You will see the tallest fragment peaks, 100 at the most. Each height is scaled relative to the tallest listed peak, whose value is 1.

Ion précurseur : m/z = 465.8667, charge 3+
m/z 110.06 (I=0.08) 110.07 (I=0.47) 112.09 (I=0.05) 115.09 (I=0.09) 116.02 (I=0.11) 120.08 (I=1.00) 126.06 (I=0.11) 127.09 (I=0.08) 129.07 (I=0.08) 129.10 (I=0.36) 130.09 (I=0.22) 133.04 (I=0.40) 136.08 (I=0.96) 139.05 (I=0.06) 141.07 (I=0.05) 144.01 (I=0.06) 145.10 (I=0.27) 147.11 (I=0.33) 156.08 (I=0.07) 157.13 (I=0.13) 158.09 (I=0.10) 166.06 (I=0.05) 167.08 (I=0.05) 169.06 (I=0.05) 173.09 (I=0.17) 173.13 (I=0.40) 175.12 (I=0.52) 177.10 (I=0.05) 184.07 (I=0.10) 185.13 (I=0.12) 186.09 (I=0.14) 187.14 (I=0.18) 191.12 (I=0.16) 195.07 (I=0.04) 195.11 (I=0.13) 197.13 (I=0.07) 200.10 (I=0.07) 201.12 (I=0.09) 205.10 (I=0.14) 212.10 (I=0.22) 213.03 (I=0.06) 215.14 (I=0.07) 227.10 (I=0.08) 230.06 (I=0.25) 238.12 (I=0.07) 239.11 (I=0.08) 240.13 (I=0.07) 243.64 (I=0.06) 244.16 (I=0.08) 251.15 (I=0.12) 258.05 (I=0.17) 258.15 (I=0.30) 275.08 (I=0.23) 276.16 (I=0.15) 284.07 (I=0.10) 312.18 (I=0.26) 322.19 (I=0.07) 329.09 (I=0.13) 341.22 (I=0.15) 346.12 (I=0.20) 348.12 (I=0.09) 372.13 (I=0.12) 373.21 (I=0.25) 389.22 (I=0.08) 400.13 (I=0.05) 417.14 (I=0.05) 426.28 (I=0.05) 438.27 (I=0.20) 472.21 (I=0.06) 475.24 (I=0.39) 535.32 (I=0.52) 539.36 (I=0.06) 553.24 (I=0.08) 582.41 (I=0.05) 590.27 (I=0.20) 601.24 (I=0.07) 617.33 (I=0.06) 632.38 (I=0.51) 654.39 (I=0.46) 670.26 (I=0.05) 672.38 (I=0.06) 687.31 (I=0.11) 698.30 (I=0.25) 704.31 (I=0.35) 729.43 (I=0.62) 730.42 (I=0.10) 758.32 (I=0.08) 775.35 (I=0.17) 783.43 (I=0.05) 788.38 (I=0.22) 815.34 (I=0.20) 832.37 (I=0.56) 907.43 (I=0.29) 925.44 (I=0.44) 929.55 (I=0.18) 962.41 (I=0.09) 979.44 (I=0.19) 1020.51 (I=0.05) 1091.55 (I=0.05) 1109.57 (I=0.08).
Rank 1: C[Carbamidomethyl]NAAFGANDYHR 99%
Modifications: carbamidomethylation on C1
Elemental formula: C58H82N20O19S
Calculated mass: 1394.5786 Da
Cleavages seen: 10 of 11
Residues whose order the peaks leave open: C1-N2
Peaks accounted for: imm H = 110.07, imm R-NH3 = 112.09, imm F = 120.08, a1 = 133.04, imm Y = 136.08, y1-NH3 = 158.09, y1 = 175.12, y3²⁺ = 238.12, b2-NH3 = 258.05, b2 = 275.08, y2 = 312.18, b3-NH3 = 329.09, b3 = 346.12, b4-NH3 = 400.13, y3 = 475.24, y4 = 590.27, y5 = 704.31, y6-NH3 = 758.32, y6 = 775.35, y7-NH3 = 815.34, y7 = 832.37, y8-NH3 = 962.41, y8 = 979.44

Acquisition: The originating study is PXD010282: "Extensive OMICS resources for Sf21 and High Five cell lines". Species in the dataset: Spodoptera frugiperda and Trichoplusia ni. Proteolysis was carried out with trypsin. These are deconvoluted peaks, so an ion of higher charge, the precursor included, can appear at its 1+ m/z.